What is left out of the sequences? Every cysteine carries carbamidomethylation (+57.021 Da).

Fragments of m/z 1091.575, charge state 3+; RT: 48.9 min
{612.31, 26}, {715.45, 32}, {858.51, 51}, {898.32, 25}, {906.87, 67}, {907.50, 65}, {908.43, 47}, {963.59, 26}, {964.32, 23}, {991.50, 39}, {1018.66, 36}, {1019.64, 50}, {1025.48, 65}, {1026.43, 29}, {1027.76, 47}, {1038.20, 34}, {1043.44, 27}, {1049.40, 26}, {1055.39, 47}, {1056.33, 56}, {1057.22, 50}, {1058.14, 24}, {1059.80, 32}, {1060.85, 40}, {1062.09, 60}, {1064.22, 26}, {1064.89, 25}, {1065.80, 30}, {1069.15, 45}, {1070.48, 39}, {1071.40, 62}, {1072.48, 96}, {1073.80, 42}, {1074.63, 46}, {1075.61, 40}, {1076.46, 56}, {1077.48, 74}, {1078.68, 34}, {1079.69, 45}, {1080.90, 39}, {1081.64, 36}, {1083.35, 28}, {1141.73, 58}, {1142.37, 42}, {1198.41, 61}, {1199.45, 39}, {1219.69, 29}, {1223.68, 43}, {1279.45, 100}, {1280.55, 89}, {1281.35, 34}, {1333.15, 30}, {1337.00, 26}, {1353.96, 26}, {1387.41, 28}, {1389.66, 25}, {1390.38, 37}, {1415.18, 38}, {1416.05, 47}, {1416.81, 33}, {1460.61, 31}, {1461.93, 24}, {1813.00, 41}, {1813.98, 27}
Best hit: SLDKGTLYIVEQIPTYVEYSDQTNVLRK (prob. 0.90)
Mods: none; Calculated monoisotopic mass: 3271.6976 Da; Share of listed intensity explained: 27%; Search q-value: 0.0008; Protein: Phospholipase B-like 1 (Plbd1, Q8VCI0); Residues: 369-396; Precursor neutral mass: 3271.703 Da
Fragment matches: y15²⁺ = 906.87, b18²⁺ = 1025.48, y20²⁺ = 1198.41, y19²⁺ = 1141.73, y7 = 858.51, y17²⁺ = 1027.76, y10 = 1223.68, y15 = 1813.00, b9 = 991.50, y24²⁺ = 1415.18, b7 = 715.45, b13 = 1460.61, b11 = 1219.69, y18-H2O²⁺ or y18-NH3²⁺ = 1083.35, y15+i = 1813.98, y16²⁺ or a9 = 963.59, y10²⁺ or y5-NH3 = 612.31, y15-H2O²⁺ or y15-NH3²⁺ = 898.32

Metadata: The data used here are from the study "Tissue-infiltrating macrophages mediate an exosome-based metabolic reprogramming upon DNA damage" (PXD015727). The sample was taken from Mus musculus. Digested with trypsin. MS instrument: LTQ Orbitrap. The fragment scans are low resolution (about ±0.5 m/z).